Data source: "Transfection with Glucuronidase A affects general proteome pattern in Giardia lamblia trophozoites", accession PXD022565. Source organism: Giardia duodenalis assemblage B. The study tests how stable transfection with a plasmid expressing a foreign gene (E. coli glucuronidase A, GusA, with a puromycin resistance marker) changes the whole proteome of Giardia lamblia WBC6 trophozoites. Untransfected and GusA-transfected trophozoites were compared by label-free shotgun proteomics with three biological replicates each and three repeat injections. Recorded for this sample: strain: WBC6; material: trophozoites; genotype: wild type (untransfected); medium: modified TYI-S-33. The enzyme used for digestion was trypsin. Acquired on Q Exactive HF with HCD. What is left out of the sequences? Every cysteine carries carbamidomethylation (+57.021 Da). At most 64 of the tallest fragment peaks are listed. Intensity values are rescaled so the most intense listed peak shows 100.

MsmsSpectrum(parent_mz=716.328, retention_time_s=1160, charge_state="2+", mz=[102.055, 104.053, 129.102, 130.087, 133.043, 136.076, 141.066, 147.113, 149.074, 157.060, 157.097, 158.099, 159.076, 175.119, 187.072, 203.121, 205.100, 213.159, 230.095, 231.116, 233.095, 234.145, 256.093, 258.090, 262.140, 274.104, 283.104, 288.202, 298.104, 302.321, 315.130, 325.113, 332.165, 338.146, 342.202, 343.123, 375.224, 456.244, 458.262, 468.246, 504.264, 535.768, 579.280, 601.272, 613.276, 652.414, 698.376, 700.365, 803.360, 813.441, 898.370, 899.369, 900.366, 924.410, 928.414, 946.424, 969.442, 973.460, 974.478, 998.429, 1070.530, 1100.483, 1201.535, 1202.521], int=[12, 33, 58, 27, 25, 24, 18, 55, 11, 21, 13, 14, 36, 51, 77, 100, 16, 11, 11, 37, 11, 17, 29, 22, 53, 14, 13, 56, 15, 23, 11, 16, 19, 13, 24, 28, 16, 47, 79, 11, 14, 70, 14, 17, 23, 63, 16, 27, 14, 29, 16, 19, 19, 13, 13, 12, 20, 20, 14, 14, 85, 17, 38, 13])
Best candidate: MVTMEDKEAYSK
Match probability: 0.95
Modifications: none
Molecular formula: C60H98N14O22S2
Calculated mass: 1430.6422 Da
Intensity explained: 28%
Bond coverage: 6 of 11
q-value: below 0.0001
Source protein: Dynein heavy chain (QR46_2868, A0A132NSU9)
Peak labels: [(102.055, "imm E"), (104.053, "imm M"), (129.102, "y1-18"), (130.087, "y1-17"), (136.076, "imm Y"), (147.113, "y1"), (203.121, "a2"), (231.116, "b2"), (234.145, "y2"), (332.165, "b3"), (468.246, "y4"), (579.280, "y5-18"), (601.272, "y10^2+"), (969.442, "y8"), (1100.483, "y9"), (1201.535, "y10")]